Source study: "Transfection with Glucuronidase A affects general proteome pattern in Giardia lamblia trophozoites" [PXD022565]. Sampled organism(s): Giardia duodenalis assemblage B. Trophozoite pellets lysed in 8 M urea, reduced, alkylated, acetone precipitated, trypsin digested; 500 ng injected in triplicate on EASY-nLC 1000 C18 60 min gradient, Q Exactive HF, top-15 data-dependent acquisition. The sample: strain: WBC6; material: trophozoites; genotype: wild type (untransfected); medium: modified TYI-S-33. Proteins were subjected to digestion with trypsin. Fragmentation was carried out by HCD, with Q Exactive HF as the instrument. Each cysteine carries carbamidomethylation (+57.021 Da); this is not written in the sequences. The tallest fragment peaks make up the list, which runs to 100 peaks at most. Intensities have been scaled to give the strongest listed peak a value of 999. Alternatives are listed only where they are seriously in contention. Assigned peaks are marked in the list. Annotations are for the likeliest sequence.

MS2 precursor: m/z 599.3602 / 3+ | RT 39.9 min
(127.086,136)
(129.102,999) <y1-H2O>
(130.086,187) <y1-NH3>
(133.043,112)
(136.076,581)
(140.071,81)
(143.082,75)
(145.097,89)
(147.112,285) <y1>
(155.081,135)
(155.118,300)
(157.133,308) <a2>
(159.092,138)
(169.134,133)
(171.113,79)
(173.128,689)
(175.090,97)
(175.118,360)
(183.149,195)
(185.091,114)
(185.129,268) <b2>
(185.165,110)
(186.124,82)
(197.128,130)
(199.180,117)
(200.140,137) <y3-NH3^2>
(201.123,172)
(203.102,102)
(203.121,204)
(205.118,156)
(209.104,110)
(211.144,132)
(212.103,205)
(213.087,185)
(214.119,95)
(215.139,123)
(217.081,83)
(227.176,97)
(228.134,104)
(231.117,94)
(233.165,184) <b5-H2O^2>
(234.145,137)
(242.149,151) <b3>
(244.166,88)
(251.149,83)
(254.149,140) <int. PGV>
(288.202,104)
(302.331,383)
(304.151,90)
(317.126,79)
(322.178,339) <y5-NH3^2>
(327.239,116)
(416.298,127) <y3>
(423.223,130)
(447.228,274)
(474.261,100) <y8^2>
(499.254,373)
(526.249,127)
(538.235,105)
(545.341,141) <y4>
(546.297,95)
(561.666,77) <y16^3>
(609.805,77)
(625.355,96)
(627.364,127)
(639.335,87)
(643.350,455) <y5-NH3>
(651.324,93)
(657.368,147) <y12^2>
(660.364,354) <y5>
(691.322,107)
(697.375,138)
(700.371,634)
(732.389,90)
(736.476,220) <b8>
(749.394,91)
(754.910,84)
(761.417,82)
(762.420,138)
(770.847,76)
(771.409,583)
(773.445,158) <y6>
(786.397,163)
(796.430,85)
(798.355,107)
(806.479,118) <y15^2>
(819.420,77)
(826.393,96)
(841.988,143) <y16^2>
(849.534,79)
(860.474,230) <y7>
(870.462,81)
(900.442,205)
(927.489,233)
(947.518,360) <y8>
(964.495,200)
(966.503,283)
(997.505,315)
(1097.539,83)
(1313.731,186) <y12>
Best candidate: LAGLKPGVLSSIDELRK
Estimated probability: 99%
PTMs: none
Chemical formula: C80H142N22O24
Calculated monoisotopic mass: 1795.0567 Da
Explained intensity: 32%
Backbone bonds with an ion: 12 of 16
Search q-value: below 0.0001
Observed mass: 1795.059 Da
Residues whose order the peaks leave open: L4-K5, P6-V8, L15-R16